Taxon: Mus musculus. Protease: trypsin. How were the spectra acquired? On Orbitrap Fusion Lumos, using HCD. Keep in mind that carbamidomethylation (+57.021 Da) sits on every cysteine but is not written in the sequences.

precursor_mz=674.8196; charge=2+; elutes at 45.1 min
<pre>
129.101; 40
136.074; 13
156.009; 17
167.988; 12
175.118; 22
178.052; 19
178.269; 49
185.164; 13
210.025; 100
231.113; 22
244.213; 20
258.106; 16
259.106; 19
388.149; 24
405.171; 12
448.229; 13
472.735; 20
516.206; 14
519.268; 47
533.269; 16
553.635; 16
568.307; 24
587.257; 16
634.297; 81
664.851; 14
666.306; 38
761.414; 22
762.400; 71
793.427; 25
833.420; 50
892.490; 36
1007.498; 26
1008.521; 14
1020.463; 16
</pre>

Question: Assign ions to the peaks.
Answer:
y5: 634.30
y6: 762.40
y7: 833.42
y4: 519.27
precursor-NH3^2: 666.31
b3: 388.15
y1: 175.12
a2: 231.11
y8-NH3^2: 472.74
b2: 259.11
internal-EQ: 258.11
b4: 516.21
y3: 448.23

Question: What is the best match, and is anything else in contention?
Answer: [Gln->pyro-Glu]-QFEQAKDACLR, 0.99

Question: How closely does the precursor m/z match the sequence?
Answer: Theory gives m/z 674.8193; the error is then +0.4 ppm.

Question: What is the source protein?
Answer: Gamma-soluble NSF attachment protein (Napg, Q9CWZ7), residues 50 to 60.

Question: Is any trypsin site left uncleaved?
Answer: 1 skipped, after K6.

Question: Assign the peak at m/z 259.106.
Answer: The peak at m/z 259.106 is b2: the first 2 residues (QF), charge 1+.